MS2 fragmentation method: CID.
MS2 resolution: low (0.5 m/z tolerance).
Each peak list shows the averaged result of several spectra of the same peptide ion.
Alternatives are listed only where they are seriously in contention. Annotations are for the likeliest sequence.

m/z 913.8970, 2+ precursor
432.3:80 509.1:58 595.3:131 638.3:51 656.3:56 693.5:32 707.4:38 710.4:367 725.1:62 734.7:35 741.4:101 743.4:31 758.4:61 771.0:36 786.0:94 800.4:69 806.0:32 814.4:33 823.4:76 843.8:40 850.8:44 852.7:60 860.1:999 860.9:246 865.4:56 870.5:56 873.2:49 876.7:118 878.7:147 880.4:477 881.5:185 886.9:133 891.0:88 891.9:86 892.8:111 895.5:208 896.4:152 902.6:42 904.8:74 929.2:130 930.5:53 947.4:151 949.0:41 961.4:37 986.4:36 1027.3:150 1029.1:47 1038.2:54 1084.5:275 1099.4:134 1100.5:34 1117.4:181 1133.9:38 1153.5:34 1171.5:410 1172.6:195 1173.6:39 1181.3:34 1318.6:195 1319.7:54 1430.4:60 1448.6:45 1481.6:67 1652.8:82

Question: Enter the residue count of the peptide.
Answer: Its length is 16 residues.

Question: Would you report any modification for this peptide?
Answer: Nope.

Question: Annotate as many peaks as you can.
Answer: y5 at 595.3, y6 +D at 710.4, y7 +I at 823.4, y8 +G at 880.4, y9 +F at 1027.3, y10 +G at 1084.5, y11 +S at 1171.5, y12 +F at 1318.6, y13 +Y at 1481.6, y13 2+ at 741.4, y14 2+ +E at 806.0, b4 at 509.1, b5 +F at 656.3, b6 +S at 743.4, b7 +G at 800.4, b8 +F at 947.4, b10 +GI at 1117.4, b13 +DSE at 1448.6, b15 +GF at 1652.8, y11-H2O at 1153.5, b5-H2O at 638.3, b9-H2O at 986.4, b10-H2O at 1099.4, p-H2O 2+ at 904.8, y8 13C at 881.5, y11 13C at 1172.6, y12 13C at 1319.7

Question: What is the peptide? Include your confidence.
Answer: DTEYFSGFGIDSEGFR
Estimated probability: 99%

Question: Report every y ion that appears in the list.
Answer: y5, y6, y7, y8, y9, y10, y11, y12, y13 and y14.

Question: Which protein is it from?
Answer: Uncharacterized alpha-1,2-galactosyltransferase C1289.13c (SPBC1289.13c, O94622), residues 213 to 228.

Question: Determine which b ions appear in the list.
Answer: b4, b5, b6, b7, b8, b10, b13 and b15.